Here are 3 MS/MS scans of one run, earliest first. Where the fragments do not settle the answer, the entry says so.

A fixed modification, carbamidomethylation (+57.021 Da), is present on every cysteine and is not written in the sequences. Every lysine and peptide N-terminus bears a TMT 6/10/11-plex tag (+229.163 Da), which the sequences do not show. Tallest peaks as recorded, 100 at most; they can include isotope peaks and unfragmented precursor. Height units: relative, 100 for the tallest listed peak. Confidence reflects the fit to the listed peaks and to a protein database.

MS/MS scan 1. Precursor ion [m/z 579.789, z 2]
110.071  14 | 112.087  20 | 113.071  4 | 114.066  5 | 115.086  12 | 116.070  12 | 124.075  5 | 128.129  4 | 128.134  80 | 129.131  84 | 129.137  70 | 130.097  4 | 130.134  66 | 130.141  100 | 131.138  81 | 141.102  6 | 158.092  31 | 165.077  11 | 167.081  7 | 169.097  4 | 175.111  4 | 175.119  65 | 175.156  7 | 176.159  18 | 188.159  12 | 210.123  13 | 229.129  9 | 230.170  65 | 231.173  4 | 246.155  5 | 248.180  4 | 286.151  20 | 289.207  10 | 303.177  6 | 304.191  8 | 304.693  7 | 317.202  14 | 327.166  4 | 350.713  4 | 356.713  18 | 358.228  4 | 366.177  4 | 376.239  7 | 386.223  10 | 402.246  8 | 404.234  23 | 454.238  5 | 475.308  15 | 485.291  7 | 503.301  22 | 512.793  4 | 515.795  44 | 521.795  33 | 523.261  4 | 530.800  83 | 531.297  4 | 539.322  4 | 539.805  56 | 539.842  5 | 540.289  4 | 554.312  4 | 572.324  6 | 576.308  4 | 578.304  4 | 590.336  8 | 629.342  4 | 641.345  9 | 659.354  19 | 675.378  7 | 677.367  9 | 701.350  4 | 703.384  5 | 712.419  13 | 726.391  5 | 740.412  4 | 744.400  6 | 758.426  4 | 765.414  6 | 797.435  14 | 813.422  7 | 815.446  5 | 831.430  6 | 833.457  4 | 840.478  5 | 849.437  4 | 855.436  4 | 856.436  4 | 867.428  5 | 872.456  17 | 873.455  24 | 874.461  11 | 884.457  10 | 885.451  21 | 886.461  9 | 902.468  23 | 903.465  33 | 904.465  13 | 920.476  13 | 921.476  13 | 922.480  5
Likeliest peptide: SSVSS(ph)VGAR (probable, 85%); alternatively SSVS(ph)SVGAR (outside chance, 10%)
PTMs: phosphorylation on S5 | Molecular formula: C41[13C]4H81N13[15N]O19P | Bond coverage: 8 of 8
Explained peaks for the leading candidate:
* 130.141 = reporter ion
* 129.131 = reporter ion
* 530.800 = p-H3PO4²⁺
* 131.138 = reporter ion
* 128.134 = reporter ion
* 129.137 = reporter ion
* 130.134 = reporter ion
* 175.119 = y1
* 230.170 = intact tag
* 158.092 = y1-NH3
* 404.234 = b2
* 503.301 = b3
* 112.087 = Imm-R-NH3
* 286.151 = y3-NH3
* 659.354 = b5-H3PO4
* 475.308 = a3
* 317.202 = b1
* 386.223 = b2-H2O
* 289.207 = a1
* 229.129 = y2-NH3
* 402.246 = y4
* 590.336 = b4
* 376.239 = a2
* 485.291 = b3-H2O
* 572.324 = b4-H2O
* 744.400 = y8-H3PO4
* 303.177 = y3
* 246.155 = y2
* 815.446 = b7-H3PO4
* 758.426 = b6-H3PO4
* 531.297 = p-H3PO4²⁺ 13C
* 231.173 = intact tag 13C
* 128.129 = reporter ion

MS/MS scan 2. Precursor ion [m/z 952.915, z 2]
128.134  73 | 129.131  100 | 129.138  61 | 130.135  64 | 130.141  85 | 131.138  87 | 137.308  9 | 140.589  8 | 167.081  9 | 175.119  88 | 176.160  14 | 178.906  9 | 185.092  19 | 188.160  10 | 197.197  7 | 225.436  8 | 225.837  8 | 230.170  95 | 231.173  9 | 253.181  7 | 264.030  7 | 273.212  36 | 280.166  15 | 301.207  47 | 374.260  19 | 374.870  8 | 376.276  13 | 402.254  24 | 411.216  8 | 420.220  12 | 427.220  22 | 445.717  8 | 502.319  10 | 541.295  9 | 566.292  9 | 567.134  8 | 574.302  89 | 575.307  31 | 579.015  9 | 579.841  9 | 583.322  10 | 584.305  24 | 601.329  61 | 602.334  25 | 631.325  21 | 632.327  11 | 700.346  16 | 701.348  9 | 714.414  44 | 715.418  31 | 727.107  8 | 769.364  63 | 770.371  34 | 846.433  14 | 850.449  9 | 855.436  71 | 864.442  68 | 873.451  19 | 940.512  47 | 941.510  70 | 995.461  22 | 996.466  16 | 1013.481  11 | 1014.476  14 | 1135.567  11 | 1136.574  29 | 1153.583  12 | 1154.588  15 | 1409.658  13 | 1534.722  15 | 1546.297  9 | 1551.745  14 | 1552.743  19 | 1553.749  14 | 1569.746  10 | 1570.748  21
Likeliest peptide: ATGDGS(ph)S(ph)PELPSLER (secure, 99%)
PTMs: phosphorylation on S6 and phosphorylation on S7 | Molecular formula: C70[13C]4H124N19[15N]O34P2 | Bond coverage: 8 of 14 | Taxon: Homo sapiens
Explained peaks:
* 129.131 = reporter ion
* 230.170 = intact tag
* 574.302 = b4
* 175.119 = y1
* 131.138 = reporter ion
* 130.141 = reporter ion
* 128.134 = reporter ion
* 130.135 = reporter ion
* 129.138 = reporter ion
* 601.329 = y5
* 940.512 = y8
* 301.207 = b1
* 714.414 = y6
* 273.212 = a1
* 575.307 = b4 13C
* 715.418 = y6 13C
* 602.334 = y5 13C
* 584.305 = y5-NH3
* 402.254 = b2
* 427.220 = internal ELPS
* 631.325 = b5
* 374.260 = a2
* 700.346 = b6-H3PO4
* 632.327 = b5 13C
* 583.322 = y5-H2O
* 231.173 = intact tag 13C
* 701.348 = b6-H3PO4 13C

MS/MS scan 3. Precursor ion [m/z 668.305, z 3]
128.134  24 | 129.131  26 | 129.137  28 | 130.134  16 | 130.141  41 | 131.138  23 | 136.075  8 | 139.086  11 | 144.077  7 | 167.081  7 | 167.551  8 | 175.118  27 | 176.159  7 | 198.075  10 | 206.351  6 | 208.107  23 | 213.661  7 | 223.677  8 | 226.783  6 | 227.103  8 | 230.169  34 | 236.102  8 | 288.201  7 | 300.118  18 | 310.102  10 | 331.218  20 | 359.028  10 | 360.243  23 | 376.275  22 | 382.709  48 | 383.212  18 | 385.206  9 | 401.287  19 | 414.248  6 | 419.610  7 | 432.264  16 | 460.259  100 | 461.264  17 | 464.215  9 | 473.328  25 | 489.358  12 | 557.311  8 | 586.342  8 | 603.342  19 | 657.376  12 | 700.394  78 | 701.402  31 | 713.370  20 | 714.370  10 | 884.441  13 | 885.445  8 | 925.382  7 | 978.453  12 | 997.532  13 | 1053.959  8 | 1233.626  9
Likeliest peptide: TEPSS(ph)PLS(ph)DPSDIIR (favoured, 75%); alternatively TEPS(ph)SPLS(ph)DPSDIIR (outside chance, 20%)
Taxon: Homo sapiens
Explained peaks for the leading candidate:
* 460.259 = b2
* 700.394 = y6
* 130.141 = reporter ion
* 230.169 = intact tag
* 701.402 = y6 13C
* 129.137 = reporter ion
* 175.118 = y1
* 129.131 = reporter ion
* 128.134 = reporter ion
* 131.138 = reporter ion
* 331.218 = b1
* 713.370 = b5-H3PO4
* 401.287 = y3
* 603.342 = y5
* 300.118 = internal DPS
* 461.264 = b2 13C
* 432.264 = a2
* 130.134 = reporter ion
* 997.532 = y9-H3PO4
* 884.441 = y8-H3PO4
* 714.370 = b5-H3PO4 13C
* 227.103 = internal EP
* 557.311 = b3
* 885.445 = y8-H3PO4 13C
* 288.201 = y2

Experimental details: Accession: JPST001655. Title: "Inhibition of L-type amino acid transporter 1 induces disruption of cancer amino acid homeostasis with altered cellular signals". The analysed material came from Homo sapiens. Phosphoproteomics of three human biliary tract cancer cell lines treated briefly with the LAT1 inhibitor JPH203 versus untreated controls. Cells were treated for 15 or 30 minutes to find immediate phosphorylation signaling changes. The sample: material: biliary tract cancer cells; strain: KKU-100; time: 30 min; extract: Fe(III)-IMAC phosphopeptide enrichment. The proteins underwent trypsin digestion. Mass spectrometer used: Q Exactive.